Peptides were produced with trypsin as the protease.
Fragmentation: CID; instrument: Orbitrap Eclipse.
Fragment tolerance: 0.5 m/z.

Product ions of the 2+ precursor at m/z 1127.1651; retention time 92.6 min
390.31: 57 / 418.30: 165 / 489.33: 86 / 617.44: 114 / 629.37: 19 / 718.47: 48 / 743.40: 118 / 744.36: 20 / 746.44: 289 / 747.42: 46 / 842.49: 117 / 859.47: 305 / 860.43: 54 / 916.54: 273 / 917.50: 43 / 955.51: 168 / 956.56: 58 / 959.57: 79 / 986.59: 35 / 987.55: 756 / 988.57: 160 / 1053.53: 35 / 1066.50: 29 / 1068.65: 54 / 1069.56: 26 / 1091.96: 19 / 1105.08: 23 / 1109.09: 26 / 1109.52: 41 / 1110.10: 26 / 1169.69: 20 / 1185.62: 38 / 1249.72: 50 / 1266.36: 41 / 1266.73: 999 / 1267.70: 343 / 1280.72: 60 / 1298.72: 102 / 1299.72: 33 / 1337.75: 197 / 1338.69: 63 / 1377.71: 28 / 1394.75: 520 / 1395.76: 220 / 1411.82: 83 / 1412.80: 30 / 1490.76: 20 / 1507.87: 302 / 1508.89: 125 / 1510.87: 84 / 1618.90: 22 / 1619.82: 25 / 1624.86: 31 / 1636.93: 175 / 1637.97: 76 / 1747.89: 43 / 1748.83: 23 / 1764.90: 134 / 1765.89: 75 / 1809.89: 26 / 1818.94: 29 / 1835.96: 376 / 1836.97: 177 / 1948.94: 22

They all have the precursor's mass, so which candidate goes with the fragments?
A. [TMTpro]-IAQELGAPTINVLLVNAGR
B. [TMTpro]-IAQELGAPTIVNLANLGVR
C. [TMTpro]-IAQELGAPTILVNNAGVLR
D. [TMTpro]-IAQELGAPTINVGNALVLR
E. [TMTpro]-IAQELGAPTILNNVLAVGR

C, that is, [TMTpro]-IAQELGAPTILVNNAGVLR.

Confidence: 0.99
Ions assigned: 390.31 -> a1+, 418.30 -> b1+, 489.33 -> b2+, 617.44 -> b3+, 629.37 -> y6+, 718.47 -> a4+, 743.40 -> y7+, 744.36 -> y7+ 13C, 746.44 -> b4+, 747.42 -> b4+ 13C, 842.49 -> y8+ or b5-NH3+, 859.47 -> b5+, 860.43 -> b5+ 13C, 916.54 -> b6+, 917.50 -> b6+ 13C, 955.51 -> y9+, 956.56 -> y9+ 13C, 959.57 -> a7+, 987.55 -> b7+, 988.57 -> b7+ 13C, 1066.50 -> b8-H2O+, 1068.65 -> y10+, 1069.56 -> y10+ 13C, 1169.69 -> y11+, 1185.62 -> b9+, 1249.72 -> y12-NH3+, 1266.73 -> y12+, 1267.70 -> y12+ 13C, 1280.72 -> b10-H2O+, 1298.72 -> b10+, 1299.72 -> b10+ 13C, 1337.75 -> y13+, 1338.69 -> y13+ 13C, 1377.71 -> y14-NH3+, 1394.75 -> y14+, 1395.76 -> y14+ 13C, 1411.82 -> b11+, 1412.80 -> b11+ 13C, 1490.76 -> y15-NH3+, 1507.87 -> y15+, 1508.89 -> y15+ 13C, 1510.87 -> b12+, 1618.90 -> y16-H2O+, 1619.82 -> y16-NH3+, 1624.86 -> b13+, 1636.93 -> y16+, 1637.97 -> y16+ 13C, 1747.89 -> y17-NH3+, 1748.83 -> y17-NH3+ 13C, 1764.90 -> y17+, 1765.89 -> y17+ 13C, 1809.89 -> b15+, 1818.94 -> y18-NH3+, 1835.96 -> y18+, 1836.97 -> y18+ 13C, 1948.94 -> b17-NH3+